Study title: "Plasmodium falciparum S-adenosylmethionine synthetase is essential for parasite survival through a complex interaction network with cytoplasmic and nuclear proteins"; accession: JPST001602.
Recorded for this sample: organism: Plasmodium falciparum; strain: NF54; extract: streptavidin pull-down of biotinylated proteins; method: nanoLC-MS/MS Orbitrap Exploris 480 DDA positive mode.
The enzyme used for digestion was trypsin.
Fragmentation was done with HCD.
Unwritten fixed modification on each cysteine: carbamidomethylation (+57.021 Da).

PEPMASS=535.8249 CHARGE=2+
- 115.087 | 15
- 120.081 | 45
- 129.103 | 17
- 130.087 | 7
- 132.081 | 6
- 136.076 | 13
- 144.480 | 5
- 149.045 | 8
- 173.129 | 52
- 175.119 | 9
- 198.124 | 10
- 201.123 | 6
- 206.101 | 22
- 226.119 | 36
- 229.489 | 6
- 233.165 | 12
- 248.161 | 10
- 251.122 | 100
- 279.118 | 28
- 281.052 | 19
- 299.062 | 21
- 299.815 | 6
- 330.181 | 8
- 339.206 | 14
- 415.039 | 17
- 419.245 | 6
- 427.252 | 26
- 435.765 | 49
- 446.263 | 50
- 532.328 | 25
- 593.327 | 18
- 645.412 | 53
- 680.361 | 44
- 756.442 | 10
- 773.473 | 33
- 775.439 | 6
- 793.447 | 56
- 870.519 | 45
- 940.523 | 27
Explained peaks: 175.119: y1 +R, 419.245: y3 +LM, 532.328: y4 +I, 645.412: y5 +L, 773.473: y6 +Q, 870.519: y7 +P, 435.765: y7^2, 201.123: b2 +SL, 756.442: y6-NH3, 427.252: y7-NH3^2, 173.129: a2
Hits:
1) SLPQLILMR, probability 99%
Mods: none; Chemical formula: C48H87N13O12S; Explained intensity: 33%; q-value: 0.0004; Precursor neutral mass: 1069.635 Da; Order not fixed by the main ion series: S1-L2, L7-M8
Apparently also in the isolation window: MFLSFPTTK (2+, m/z 536.28): 248.161: y2, 279.118: b2, 446.263: y4, 593.327: y5, 680.361: y6, 793.447: y7